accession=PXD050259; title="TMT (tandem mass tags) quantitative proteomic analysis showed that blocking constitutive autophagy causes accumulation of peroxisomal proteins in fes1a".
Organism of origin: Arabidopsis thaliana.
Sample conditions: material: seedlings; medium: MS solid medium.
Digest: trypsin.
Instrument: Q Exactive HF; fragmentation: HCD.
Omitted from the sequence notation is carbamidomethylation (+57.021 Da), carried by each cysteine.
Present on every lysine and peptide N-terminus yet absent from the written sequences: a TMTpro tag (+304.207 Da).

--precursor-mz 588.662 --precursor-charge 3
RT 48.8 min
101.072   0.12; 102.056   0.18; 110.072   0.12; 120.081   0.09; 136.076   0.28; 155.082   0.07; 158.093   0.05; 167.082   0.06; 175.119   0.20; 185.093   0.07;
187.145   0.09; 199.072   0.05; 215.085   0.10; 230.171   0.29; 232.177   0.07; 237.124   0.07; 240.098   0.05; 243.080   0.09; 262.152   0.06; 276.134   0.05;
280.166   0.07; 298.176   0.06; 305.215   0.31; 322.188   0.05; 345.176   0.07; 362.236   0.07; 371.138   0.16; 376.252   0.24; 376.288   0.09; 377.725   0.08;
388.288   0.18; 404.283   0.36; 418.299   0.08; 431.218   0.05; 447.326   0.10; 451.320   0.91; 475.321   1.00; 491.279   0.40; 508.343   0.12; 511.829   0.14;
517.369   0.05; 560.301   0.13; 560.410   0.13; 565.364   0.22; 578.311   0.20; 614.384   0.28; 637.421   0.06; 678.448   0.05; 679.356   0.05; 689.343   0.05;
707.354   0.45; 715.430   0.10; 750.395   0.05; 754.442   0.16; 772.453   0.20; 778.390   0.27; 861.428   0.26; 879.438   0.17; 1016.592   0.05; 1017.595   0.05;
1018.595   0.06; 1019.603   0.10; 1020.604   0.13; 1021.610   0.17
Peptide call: AN[+0.9840]SEATLGTYK (prob. 99%)
PTMs: deamidation on N2
Elemental formula: C65[13C]14H128N14[15N]4O26
Theoretical neutral mass: 1762.9598 Da
Intensity explained: 47%
Neutral mass: 1762.964 Da
Order not shown by the fragments: none
Marked peaks: imm. E 102.056; imm. Y 136.076; tag ion 305.215; b1 376.252; y4-H2O(2+) 377.725; y1 451.320; b2 491.279; b3-H2O 560.301; b3 578.311; y2 614.384; a4 679.356; b4-H2O 689.343; b4 707.354; y3 715.430; a5 750.395; y4-H2O 754.442; y4 772.453; b5 778.390; b6-H2O 861.428; b6 879.438